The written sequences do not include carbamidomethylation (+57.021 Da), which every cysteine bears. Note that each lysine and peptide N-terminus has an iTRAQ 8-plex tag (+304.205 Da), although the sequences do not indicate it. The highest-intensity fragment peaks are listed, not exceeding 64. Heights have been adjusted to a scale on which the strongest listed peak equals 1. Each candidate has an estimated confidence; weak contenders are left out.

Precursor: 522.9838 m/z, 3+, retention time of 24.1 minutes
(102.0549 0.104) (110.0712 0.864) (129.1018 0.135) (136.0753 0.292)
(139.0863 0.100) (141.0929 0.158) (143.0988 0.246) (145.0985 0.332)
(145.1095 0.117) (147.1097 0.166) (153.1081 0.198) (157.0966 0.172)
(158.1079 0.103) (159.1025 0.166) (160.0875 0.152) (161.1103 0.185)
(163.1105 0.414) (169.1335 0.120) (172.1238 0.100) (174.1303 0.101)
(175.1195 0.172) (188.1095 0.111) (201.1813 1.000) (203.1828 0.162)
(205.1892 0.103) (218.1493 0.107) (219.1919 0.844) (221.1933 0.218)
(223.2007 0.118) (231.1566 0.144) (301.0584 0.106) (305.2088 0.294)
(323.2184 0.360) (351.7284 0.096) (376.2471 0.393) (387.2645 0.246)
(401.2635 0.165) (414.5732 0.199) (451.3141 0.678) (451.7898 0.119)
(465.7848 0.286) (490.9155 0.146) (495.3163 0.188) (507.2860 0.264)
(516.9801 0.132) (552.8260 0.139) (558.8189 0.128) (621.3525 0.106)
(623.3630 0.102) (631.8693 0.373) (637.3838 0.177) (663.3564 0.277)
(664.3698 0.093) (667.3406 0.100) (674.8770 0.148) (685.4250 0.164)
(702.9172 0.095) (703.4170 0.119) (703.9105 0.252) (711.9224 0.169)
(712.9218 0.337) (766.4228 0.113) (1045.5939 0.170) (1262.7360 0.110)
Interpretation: RALGVEDAK 0.99
Calculated monoisotopic mass: 1565.9351 Da | Precursor error: -3.5 ppm | Explained intensity: 21% | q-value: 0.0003 | From protein: FAS1 domain-containing protein (C7M84_004579, A0A3R7P6G3) | Location: 119-127 | Species: Penaeus vannamei
Annotated peaks: 451.31 (y(1)), 323.22 (b(3)++), 305.21 (cleaved tag), 465.78 (b(6)++), 637.38 (y(3)), 1045.59 (b(7)), 401.26 (b(5)++), 685.43 (b(4)-NH3), 231.16 (b(1)++), 516.98 (parent-H2O+++), 558.82 (b(8)++), 766.42 (y(4)), 102.05 (Imm-E), 351.73 (b(4)++)

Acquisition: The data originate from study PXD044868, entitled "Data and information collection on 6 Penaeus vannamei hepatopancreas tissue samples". The sample material stems from Penaeus vannamei. Experimental condition: material: hepatopancreas; treatment: white spot syndrome virus infection; time: 12 h post infection. Enzyme used for proteolysis: trypsin. The instrument in this experiment was Q Exactive HF.